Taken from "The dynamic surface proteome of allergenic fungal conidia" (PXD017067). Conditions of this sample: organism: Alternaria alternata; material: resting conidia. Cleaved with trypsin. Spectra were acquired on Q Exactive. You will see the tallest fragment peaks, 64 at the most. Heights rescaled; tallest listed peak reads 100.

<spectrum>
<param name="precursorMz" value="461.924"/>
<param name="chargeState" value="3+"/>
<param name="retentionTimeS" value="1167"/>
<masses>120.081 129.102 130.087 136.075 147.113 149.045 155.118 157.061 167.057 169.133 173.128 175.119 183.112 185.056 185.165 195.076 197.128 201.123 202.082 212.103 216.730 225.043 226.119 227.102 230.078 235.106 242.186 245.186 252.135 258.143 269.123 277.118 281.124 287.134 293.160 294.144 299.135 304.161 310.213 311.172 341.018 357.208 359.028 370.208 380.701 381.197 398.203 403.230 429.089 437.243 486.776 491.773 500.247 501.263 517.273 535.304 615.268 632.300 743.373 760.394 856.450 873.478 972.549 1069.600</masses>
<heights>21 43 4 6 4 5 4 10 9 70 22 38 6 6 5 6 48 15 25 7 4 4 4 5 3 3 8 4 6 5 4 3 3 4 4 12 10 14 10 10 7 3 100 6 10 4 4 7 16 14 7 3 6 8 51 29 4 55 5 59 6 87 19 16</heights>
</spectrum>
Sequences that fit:
* ISNPVLKDNVER (very high, 99%)
Labelled peaks:
| m/z | ion |
|---|---|
| 873.478 | y7+ |
| 169.133 | PV-CO internal |
| 760.394 | y6+ |
| 632.300 | y5+ |
| 517.273 | y4+ |
| 197.128 | PV internal |
| 175.119 | y1+ |
| 535.304 | y9++ |
| 202.082 | SN internal |
| 173.128 | a2+ |
| 972.549 | y8+ |
| 1069.600 | y9+ |
| 201.123 | b2+ |
| 437.243 | y7++ |
| 304.161 | y2+ |
| 310.213 | PVL internal |
| 380.701 | y6++ |
| 311.172 | NPV internal |
| 299.135 | SNP internal |
| 242.186 | LK internal |
| 486.776 | y8++ |
| 403.230 | y3+ |
| 212.103 | NP internal |
| 183.112 | b2-H2O+ |
| 856.450 | y7-NH3+ |
| 500.247 | y4-NH3+ |
| 743.373 | y6-NH3+ |
| 287.134 | y2-NH3+ |
| 398.203 | SNPV internal |
| 615.268 | y5-NH3+ |
| 230.078 | DN internal |
| 281.124 | SNP-H2O internal |